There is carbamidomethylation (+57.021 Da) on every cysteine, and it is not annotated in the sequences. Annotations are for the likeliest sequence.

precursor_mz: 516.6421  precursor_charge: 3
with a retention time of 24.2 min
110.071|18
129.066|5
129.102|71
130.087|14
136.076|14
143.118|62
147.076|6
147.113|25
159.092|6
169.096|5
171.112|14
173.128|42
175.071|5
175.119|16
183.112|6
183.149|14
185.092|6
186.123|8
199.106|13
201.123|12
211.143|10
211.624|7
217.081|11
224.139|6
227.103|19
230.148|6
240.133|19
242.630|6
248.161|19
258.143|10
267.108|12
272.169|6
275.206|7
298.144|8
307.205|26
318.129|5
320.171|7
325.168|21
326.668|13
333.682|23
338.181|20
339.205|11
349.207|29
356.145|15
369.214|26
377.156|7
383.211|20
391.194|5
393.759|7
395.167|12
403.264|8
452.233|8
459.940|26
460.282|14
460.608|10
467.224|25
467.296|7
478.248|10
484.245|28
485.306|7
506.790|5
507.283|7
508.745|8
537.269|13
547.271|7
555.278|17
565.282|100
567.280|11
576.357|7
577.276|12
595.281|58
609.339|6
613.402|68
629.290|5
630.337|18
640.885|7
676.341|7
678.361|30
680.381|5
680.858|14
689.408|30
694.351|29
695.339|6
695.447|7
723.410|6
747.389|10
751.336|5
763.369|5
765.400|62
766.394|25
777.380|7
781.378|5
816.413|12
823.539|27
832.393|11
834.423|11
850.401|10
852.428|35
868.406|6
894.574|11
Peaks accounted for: [(147.113, "y1"), (275.206, "y2"), (403.264, "y3"), (613.402, "y5"), (307.205, "y5^2"), (823.539, "y7"), (894.574, "y8"), (576.357, "y10^2"), (640.885, "y11^2"), (689.408, "y12^2"), (459.940, "y12^3"), (171.112, "b2"), (129.102, "y1-H2O"), (130.087, "y1-NH3"), (143.118, "a2")]
Candidate peptides:
  AVPEEKAPLPIQKK [high]
Mods: none | Elemental formula: C71H122N18O20 | Monoisotopic mass: 1546.9083 Da | Error: -2.5 ppm | Source protein: Titin (Ttn, A2ASS6) | Species: Mus musculus | Measured neutral mass: 1546.904 Da | Order not fixed by the main ion series: A1-V2, E5-K6, P8-L9, P10-I11
Further peaks fit a co-eluting peptide: SIHEQVSSISETTK (3+, m/z 515.93): b2 201.123, y2 248.161, b3 338.181, y3 349.207, b4 467.224, y4 478.248, y5 565.282, b5 595.281, y6 678.361, b6 694.351, y7 765.400, b7 781.378, y8 852.428

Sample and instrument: Sample: Mus musculus. The proteins were cleaved with trypsin. These are HCD spectra acquired on Q Exactive HF.